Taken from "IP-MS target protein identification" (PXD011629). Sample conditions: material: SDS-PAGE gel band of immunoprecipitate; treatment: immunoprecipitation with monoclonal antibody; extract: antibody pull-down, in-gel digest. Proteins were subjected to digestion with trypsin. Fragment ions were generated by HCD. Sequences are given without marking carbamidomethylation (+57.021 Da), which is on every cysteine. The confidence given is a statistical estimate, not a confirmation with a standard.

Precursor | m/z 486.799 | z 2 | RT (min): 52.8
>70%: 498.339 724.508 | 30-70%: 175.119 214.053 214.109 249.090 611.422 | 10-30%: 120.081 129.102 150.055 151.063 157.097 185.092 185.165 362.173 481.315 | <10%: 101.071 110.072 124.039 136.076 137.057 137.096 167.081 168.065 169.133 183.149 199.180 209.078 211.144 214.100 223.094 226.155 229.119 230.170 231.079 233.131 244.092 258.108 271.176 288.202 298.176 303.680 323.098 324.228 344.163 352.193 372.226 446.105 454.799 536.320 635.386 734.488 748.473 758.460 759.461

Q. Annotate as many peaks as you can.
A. 175.119 [y1 +R] | 288.202 [y2 +L] | 498.339 [y4 +PL] | 611.422 [y5 +L] | 724.508 [y6 +L] | 249.090 [b2 +TM[+15.9949]] | 362.173 [b3 +L] | 271.176 [y2-NH3] | 481.315 [y4-NH3] | 185.092 [b2-CH4SO] | 231.079 [b2-H2O] | 298.176 [b3-CH4SO] | 344.163 [b3-H2O] | 454.799 [prec-CH4SO(2+)] | 183.149 [internal-LP-CO] | 211.144 [internal-LP] | 324.228 [internal-LLP]

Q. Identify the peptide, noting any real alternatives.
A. TM[+15.9949]LLPLLR
Certainty: high

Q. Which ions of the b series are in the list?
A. b2 and b3.

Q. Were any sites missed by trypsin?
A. None were missed.

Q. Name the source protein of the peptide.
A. CDP-diacylglycerol--glycerol-3-phosphate 3-phosphatidyltransferase, mitochondrial (PGS1, Q32NB8, Homo sapiens), residues 177 to 184.